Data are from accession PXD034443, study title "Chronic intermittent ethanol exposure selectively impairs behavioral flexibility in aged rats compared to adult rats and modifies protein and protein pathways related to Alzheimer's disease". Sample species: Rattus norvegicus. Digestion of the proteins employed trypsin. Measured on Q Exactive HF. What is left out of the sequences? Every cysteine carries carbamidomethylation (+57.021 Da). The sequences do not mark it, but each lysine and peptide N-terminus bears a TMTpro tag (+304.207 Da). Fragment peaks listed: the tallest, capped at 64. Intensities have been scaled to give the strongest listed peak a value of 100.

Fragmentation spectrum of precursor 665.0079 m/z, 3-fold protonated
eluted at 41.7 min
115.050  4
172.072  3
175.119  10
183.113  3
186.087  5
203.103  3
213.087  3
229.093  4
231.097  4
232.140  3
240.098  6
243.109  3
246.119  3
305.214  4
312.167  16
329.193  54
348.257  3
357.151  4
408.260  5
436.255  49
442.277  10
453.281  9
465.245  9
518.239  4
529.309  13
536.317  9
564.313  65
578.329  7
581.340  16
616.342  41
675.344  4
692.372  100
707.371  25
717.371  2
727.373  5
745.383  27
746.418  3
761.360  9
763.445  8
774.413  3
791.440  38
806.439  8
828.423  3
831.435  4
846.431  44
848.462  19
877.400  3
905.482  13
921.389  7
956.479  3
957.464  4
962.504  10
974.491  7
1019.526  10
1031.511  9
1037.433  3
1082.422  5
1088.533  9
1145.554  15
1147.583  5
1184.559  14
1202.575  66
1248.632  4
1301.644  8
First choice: MQQVGGGGQTESSLPGR (confident)
Share of listed intensity explained: 85% | Cleavages seen: 16 of 16 | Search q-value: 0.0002 | Precursor neutral mass: 1992.002 Da
Annotation:
mz,ion
115.050,int. GG
172.072,int. GGG
175.119,y1
186.087,int. GQ
203.103,int. TE-28
213.087,int. TE-18
229.093,int. GGGG
231.097,int. TE
232.140,y2
243.109,int. GGQ
305.214,intact tag
312.167,y3-17
329.193,y3
408.260,a1
436.255,b1
442.277,y4
529.309,y5
536.317,a2
564.313,b2
616.342,y6
675.344,b3-17
692.372,b3
727.373,y7-18
745.383,y7
763.445,a4
774.413,b4-17
791.440,b4
828.423,y8-18
831.435,b5-17
846.431,y8
848.462,b5
905.482,b6
956.479,y9-18
957.464,y9-17
962.504,b7
974.491,y9
1019.526,b8
1031.511,y10
1088.533,y11
1145.554,y12
1147.583,b9
1184.559,y13-18
1202.575,y13
1248.632,b10
1301.644,y14